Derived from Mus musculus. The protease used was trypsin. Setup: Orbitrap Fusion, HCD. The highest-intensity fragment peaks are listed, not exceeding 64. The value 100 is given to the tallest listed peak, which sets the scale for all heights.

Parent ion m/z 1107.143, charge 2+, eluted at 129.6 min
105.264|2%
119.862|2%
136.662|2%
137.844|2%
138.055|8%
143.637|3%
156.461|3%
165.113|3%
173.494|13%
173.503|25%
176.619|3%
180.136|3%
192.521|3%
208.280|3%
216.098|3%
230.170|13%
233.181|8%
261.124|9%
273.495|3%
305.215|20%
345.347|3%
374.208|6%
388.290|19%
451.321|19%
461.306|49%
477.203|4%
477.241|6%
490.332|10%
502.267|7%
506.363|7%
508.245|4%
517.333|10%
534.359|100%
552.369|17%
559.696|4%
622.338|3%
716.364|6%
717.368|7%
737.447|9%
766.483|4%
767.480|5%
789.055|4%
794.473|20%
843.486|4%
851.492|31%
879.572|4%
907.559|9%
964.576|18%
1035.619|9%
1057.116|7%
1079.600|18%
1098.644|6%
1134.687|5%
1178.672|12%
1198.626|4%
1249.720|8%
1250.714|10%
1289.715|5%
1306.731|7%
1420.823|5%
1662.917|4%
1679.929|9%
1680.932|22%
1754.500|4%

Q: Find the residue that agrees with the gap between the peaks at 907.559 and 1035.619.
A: Measured gap 128.060 versus residue mass 128.059: a match to glutamine (Q).

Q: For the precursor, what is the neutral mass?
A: 2212.271 Da; that is (m/z − 1.00728) times 2.

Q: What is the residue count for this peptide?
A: Its length is 15 residues.

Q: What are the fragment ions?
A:
451.321	y(1) +K(+304.21)
552.369	y(2) +T
737.447	y(4) +GQ
851.492	y(6) +GG
964.576	y(7) +I
1079.600	y(8) +D
1178.672	y(9) +V
1306.731	y(10) +Q
1679.929	y(13) +PYI
534.359	b(2) +TK(+304.21)
794.473	b(4) +PY
907.559	b(5) +I
1035.619	b(6) +Q
1134.687	b(7) +V
1249.720	b(8) +D
1289.715	y(10)-NH3
1662.917	y(13)-NH3
517.333	b(2)-NH3
506.363	a(2)
766.483	a(4)
261.124	internal PY
374.208	internal PYI
502.267	internal PYIQ
716.364	internal PYIQVD
305.215	intact tag
1250.714	b(8) 13C

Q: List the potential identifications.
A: TK(+304.21)PYIQVDIGGGQTK(+304.21) [99%]

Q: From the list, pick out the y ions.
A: y1, y2, y4, y6, y7, y8, y9, y10 and y13.

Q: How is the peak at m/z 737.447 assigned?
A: m/z 737.447 is assigned as y(4), that is, the last 4 residues (GQTK), charge 1+.

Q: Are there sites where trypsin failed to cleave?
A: No, none.